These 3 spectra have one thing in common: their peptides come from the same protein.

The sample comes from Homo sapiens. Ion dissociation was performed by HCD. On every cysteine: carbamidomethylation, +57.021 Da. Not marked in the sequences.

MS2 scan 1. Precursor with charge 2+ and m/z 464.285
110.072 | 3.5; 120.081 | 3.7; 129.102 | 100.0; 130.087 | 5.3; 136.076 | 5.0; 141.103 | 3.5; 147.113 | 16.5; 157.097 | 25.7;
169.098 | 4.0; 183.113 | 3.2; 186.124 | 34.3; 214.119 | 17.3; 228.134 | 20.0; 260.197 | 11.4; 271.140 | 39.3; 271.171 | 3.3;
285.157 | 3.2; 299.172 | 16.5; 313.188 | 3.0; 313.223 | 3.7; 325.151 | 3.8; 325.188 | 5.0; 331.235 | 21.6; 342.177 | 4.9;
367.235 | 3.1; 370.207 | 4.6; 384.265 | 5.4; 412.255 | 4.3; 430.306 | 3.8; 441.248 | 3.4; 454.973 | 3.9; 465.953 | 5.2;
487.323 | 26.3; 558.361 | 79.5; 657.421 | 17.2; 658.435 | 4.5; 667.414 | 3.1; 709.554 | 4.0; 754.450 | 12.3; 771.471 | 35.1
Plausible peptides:
- GVNVAGVALK (0.99)
What each peak is:
129.102: a2
130.087: y1-NH3
147.113: y1
157.097: b2
186.124: internal VN-CO
214.119: internal VN
228.134: internal VAG
260.197: y2
271.140: b3
271.171: y6-NH3++
285.157: internal NVA
299.172: internal AGVA
313.188: internal VNV
313.223: y3-H2O
331.235: y3
342.177: internal NVAG
370.207: b4
430.306: y4
441.248: b5
487.323: y5
558.361: y6
657.421: y7
754.450: y8-NH3
771.471: y8

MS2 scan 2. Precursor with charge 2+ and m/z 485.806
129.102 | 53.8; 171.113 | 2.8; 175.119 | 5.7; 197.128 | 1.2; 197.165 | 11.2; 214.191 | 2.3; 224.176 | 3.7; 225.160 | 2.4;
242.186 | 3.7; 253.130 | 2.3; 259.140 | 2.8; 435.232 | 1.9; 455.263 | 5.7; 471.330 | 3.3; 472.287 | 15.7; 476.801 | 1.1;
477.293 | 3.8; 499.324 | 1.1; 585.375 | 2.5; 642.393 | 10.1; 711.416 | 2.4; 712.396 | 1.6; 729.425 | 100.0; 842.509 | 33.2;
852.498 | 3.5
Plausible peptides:
- KISGLPVTR (0.99)
What each peak is:
171.113: internal GL
175.119: y1
197.128: internal PV
214.191: a2
224.176: b2-H2O
225.160: b2-NH3
242.186: b2
259.140: y2-NH3
455.263: y4-NH3
471.330: a5
472.287: y4
476.801: precursor-H2O++
477.293: precursor-NH3++
499.324: b5
585.375: y5
642.393: y6
711.416: y7-H2O
712.396: y7-NH3
729.425: y7
842.509: y8

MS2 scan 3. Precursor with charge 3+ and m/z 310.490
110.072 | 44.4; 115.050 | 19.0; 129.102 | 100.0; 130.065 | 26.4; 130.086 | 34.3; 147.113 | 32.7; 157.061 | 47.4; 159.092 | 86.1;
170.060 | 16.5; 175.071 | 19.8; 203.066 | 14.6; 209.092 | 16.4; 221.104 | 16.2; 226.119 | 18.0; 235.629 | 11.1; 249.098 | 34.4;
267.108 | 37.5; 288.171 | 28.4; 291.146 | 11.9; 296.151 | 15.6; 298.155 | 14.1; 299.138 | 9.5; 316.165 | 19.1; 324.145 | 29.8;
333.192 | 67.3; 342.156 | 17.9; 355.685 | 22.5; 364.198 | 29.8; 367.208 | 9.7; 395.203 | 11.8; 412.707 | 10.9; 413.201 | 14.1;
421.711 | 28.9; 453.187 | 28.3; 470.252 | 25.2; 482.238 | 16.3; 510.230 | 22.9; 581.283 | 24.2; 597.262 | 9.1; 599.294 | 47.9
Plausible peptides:
- SDKEHWK (0.90)
What each peak is:
110.072: immonium H
129.102: y1-H2O
130.086: y1-NH3
147.113: y1
159.092: immonium W
175.071: a2
203.066: b2
235.629: y3++
249.098: internal EH-H2O
267.108: internal EH
291.146: y4-H2O++
296.151: internal HW-CO
299.138: b5++
316.165: y2-NH3
324.145: internal HW
333.192: y2
355.685: y5-NH3++
364.198: y5++
395.203: internal KEH
412.707: y6-H2O++
413.201: y6-NH3++
421.711: y6++
453.187: internal EHW
470.252: y3
510.230: internal DKEH
581.283: y4-H2O
597.262: b5
599.294: y4

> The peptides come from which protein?
L-lactate dehydrogenase C chain (LDHC, P07864).

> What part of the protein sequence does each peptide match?
KISGLPVTR (149-157), GVNVAGVALK (203-212), SDKEHWK (222-228).

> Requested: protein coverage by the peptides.
Of 332 residues, they cover 26 (8%).